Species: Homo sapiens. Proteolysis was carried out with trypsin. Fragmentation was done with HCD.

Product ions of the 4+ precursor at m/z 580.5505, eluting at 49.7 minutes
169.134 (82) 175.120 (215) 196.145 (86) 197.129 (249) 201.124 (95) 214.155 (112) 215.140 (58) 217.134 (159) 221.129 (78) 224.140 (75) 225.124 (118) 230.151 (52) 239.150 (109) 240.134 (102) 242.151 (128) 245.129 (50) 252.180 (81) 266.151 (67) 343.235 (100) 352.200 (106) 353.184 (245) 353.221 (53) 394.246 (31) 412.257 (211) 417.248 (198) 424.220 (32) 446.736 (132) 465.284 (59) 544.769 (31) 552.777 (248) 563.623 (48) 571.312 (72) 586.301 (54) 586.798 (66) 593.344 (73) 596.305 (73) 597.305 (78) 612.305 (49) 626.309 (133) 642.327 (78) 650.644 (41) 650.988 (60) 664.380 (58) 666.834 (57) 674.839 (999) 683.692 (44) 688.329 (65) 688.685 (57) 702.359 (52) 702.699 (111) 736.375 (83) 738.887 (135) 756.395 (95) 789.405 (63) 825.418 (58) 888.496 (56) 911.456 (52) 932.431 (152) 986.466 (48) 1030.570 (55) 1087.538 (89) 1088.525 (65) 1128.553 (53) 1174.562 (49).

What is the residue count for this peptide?
19 residues in total.

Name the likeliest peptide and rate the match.
- QKLEDQTKPFPDRFGDLER, probability 99%

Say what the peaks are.
m/z 175.120: y1
m/z 217.134: internal PF-28
m/z 230.151: internal TK
m/z 239.150: b2-18
m/z 240.134: b2-17
m/z 245.129: internal PF
m/z 353.221: b3-17
m/z 417.248: y3
m/z 446.736: y7^2
m/z 552.777: y9^2
m/z 596.305: b5-18
m/z 626.309: y10^2
m/z 674.839: y11^2
m/z 738.887: y12^2
m/z 789.405: y13^2
m/z 825.418: b7-18